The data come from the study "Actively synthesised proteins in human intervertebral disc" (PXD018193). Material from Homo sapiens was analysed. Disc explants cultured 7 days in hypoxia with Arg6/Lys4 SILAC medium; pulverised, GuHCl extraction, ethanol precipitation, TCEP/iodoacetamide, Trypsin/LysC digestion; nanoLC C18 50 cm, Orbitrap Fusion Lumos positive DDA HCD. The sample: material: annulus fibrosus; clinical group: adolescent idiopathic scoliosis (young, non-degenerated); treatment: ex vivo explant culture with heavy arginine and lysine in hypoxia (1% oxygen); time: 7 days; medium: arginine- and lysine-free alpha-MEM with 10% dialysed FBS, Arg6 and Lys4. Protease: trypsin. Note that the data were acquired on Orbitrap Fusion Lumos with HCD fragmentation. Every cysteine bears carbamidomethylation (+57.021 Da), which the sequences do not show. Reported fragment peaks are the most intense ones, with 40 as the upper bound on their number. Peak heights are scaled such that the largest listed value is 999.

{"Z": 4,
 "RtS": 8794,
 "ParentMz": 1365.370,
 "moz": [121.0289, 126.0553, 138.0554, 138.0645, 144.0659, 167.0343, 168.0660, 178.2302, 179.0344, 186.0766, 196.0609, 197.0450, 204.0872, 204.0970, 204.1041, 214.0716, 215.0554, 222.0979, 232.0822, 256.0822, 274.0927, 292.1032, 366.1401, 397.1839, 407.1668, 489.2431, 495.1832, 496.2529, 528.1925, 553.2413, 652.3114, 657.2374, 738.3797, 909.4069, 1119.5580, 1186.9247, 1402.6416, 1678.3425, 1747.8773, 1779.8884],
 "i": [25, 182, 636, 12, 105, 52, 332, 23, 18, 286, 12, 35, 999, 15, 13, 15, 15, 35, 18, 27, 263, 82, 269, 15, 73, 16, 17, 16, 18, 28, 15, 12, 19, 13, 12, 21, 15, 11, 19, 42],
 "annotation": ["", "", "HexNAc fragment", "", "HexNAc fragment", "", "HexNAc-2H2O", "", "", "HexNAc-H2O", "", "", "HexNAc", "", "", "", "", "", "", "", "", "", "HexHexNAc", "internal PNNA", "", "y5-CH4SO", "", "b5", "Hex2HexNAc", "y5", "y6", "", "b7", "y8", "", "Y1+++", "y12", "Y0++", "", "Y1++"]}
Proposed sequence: VPNNALEGLENLTALYLQHNEIQEVGSSM(+15.99)R carrying about 2102 Da of N-glycan of unsettled composition, taking the precursor as the M+1 isotope peak (90%)
Precursor neutral mass: 5457.451 Da